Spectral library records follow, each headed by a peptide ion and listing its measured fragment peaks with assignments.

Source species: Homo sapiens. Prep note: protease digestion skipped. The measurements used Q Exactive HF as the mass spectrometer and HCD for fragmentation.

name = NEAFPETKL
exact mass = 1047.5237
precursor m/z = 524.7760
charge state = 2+
mass/charge intensity   Ion
74.061      99          Imm-T
84.046      118         Imm-E-H2O
84.082      337         Imm-K-NH3
86.098      1000        Imm-L/I
87.057      97          a1
88.041      98
101.072     64
102.056     240         Imm-E
110.073     77
118.088     73
120.067     98
120.082     511         Imm-F
129.104     741
132.103     492         y1
136.077     149
157.135     107
173.094     91          int. EA-CO
173.130     205
185.130     62
199.074     116
201.089     66          int. EA
201.126     77
213.208     77
216.100     219         a2
226.085     108         b2-H2O
227.105     80          int. PE
230.152     127         int. TK
233.167     261
243.136     56
244.095     330         b2
260.200     128         y2
261.162     81
315.133     161         b3
328.154     93          int. PET
361.248     104         y3
456.250     67          int. PETK
587.346     257         y5
734.416     68          y6
805.452     58          y7
818.379     101
//
Probability: 0.99

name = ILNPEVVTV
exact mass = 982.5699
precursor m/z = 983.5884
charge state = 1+
mass/charge intensity   Ion
70.067      128         Imm-P
86.098      131         Imm-L/I
199.182     84          a2
212.105     250
213.087     103
213.162     57
219.136     59          y2
227.105     498
227.178     175         b2
228.137     59
279.100     72
298.179     81
326.174     1000        int. PEV
341.149     232         int. NPE
341.222     338         b3
397.248     174
423.191     80
425.244     494         int. PEVV
439.259     101
440.218     305         int. NPEV
440.290     58
454.234     66          int. LNPE
465.203     66
508.282     156
526.292     103         int. PEVVT
536.277     113
538.329     68
539.287     149
550.292     59          b5-NH3
552.345     78
553.303     182
564.273     76
567.319     197         b5
621.365     58
635.345     55
643.372     185         y6
649.361     149         b6-NH3
651.414     64
652.372     112
666.388     211         b6
//
Probability: 0.99

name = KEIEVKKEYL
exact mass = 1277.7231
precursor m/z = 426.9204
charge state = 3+
mass/charge intensity   Ion
102.056     211         Imm-E
110.073     180
118.088     110
120.082     203
129.104     1000
132.103     693         y1
136.063     102
136.077     292         Imm-Y
154.088     92
155.072     133
173.094     126
185.167     115
197.131     136
201.089     92
201.125     72
203.130     120
213.125     99
213.675     109
215.141     190
240.136     99          b2-H2O
241.121     179         b2-NH3
243.137     115
269.164     68
368.213     173
373.889     69
390.240     182         y6^2+
405.908     164
408.904     912
410.906     528
412.883     247
421.243     230         parent-NH3^3+
430.893     89
445.753     75          y7-H2O^2+
483.250     91          b4-NH3
552.310     103         y4
566.820     118         y9-H2O^2+
573.823     74
574.325     79          b9^2+
575.827     90          y9^2+
680.403     125         y5
//
Probability: 0.99

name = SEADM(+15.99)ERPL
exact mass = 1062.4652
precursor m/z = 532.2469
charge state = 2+
mass/charge intensity   Ion
74.061      161
84.046      234         Imm-E-H2O
84.082      911
86.098      454         Imm-L/I
101.072     116
102.056     218         Imm-E
110.073     263
116.072     94
120.082     196
126.056     140
128.096     204
129.104     1000
132.103     150         y1
154.051     187
154.088     124
156.091     135
166.055     118
171.078     248
189.089     966         a2
197.131     98
203.105     202
212.832     161
217.084     908         b2
229.157     239         y2
231.100     218
383.202     129         int. ERP
385.260     103         y3
498.847     415
499.766     160
513.872     91
514.302     183         y4
597.343     120         y5-CH4SO
608.980     120
642.329     91
661.341     183         y5
671.677     90
712.369     151         y6-CH4SO
776.367     127         y6
783.406     274         y7-CH4SO
847.406     348         y7
//
Probability: 0.99